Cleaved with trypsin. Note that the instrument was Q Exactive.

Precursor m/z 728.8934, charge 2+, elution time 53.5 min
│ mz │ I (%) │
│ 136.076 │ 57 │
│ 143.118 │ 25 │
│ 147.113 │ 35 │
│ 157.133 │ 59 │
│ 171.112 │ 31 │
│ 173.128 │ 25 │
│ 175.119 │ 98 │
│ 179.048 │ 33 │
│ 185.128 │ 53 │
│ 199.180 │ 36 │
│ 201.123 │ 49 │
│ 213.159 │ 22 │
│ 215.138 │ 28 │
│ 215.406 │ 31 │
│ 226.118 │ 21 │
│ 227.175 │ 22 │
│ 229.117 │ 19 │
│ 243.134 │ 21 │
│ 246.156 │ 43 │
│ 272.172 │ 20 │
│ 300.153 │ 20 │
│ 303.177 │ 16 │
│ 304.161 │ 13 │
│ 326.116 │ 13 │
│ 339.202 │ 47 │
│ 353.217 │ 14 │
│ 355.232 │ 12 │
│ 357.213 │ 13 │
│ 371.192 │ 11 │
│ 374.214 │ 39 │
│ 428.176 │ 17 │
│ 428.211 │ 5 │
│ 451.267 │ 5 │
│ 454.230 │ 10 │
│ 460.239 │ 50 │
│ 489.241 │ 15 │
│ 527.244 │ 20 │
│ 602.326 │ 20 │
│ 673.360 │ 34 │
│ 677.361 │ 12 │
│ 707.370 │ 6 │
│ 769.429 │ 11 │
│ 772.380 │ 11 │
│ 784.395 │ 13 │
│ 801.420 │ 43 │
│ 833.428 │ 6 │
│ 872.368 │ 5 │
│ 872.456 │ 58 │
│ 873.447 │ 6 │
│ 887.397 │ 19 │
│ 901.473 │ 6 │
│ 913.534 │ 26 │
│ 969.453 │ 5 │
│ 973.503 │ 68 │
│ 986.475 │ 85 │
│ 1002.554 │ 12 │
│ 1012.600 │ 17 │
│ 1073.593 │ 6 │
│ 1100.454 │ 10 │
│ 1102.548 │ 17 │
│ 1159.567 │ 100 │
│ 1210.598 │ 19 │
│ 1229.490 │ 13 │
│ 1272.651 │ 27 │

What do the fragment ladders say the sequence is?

Precursor m/z 728.8934, charge 2+, neutral mass 1455.772 Da.

The y ladder begins at 19.018 (water plus a proton) and is read from the C-terminus:
y1 175.119: +156.101 = R
y2 246.156: +71.037 = A
y3 303.177: +57.021 = G
y4 374.214: +71.037 = A
y5 489.241: +115.027 = D
y6 602.326: +113.085 = L/I
y7 673.360: +71.034 = A
y8 801.420: +128.060 = Q
y9 872.456: +71.036 = A
y10 973.503: +101.047 = T
y11 1102.548: +129.045 = E
y12 1159.567: +57.019 = G
y13 1272.651: +113.084 = L/I
From the end of the y ladder to the whole peptide (MH+): 184.13 = a gap (could be A + L/I, in either order)

The b-ion series, read from the N-terminus, with a start of 1.007 (one proton):
b2 185.128: +184.121 = a gap (could be A + L/I, in either order)
b4 355.232: +170.104 = a gap (could be A + V, or G + L/I, in either order)

These singly charged ions give only part of the sequence: {184.121}LGETAQALDAGAR. L = Leu or Ile.

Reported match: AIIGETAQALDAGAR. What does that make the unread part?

184.121: AI, 184.121 by calculation
Peptide mass: 1455.768 Da (calculated).

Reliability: confident, 99%
Ion assignments: int(IG-CO) at 143.118 | a2 at 157.133 | int(IG) at 171.112 | y1 at 175.119 | b2 at 185.128 | int(II-CO) at 199.180 | int(LD-CO) at 201.123 | int(II) at 227.175 | int(LD) at 229.117 | y2 at 246.156 | int(IGE) at 300.153 | y3 at 303.177 | b4 at 355.232 | int(ALDA) at 371.192 | y4 at 374.214 | int(QALD) at 428.211 | y5 at 489.241 | y6 at 602.326 | y7 at 673.360 | y8-NH3 at 784.395 | y8 at 801.420 | y9 at 872.456 | y10 at 973.503 | y11 at 1102.548 | y12 at 1159.567 | y13 at 1272.651